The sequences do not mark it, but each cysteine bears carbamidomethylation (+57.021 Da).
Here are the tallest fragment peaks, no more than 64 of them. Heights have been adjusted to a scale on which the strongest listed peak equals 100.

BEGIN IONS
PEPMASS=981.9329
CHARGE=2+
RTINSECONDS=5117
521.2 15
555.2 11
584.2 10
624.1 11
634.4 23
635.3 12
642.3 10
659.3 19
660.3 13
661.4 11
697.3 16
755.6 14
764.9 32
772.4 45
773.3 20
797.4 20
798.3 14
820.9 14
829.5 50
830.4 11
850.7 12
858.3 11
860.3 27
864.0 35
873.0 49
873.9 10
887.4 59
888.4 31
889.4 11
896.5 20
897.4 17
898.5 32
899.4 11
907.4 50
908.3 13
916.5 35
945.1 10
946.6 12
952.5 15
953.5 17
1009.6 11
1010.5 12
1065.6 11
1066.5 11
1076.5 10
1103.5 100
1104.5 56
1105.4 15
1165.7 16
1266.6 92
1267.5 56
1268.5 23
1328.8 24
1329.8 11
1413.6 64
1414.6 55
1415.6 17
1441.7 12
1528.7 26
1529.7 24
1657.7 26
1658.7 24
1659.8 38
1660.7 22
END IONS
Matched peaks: y6 at 697.3; y7 +Y at 860.3; y9 +SE at 1076.5; y14 at 1659.8; b5 at 659.3; b6 +I at 772.4; b7 +D at 887.4; b9 +SE at 1103.5; b10 +Y at 1266.6; b11 +F at 1413.6; b12 +D at 1528.7; b12++ at 764.9; b13 +E at 1657.7; b13++ at 829.5; b14++ +S at 873.0; b15++ +S at 916.5; b5-NH3 at 642.3; b6 M+1 at 773.3; b7 M+1 at 888.4; b9 M+1 at 1104.5; b10 M+1 at 1267.5; b11 M+1 at 1414.6; b12 M+1 at 1529.7; b13 M+1 at 1658.7; y14 M+1 at 1660.7
Rank 1: FRPEEIDSEYFDESSL, probability 99%
Modified residues: none | Theoretical neutral mass: 1961.8531 Da | Mass error: -0.9 ppm | Explained intensity: 61% | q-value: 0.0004 | From protein: Uncharacterized protein (mhp535, Q600C1) | Protein positions: 509-524 | Observed mass: 1961.851 Da | Order not fixed by the main ion series: F1-R2, P3-E5, S8-E9

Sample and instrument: Species in the dataset: Mesomycoplasma hyopneumoniae 232 and Mycoplasma feriruminatoris. Sample details: strain: 232; material: cells; medium: Hayflick medium without glucose with 0.5% sodium pyruvate; time: 48 h growth. Proteolytic enzyme: trypsin. MS instrument: LTQ Orbitrap Velos | fragmentation: CID. Fragment masses are of low resolution, good to about 0.5 m/z.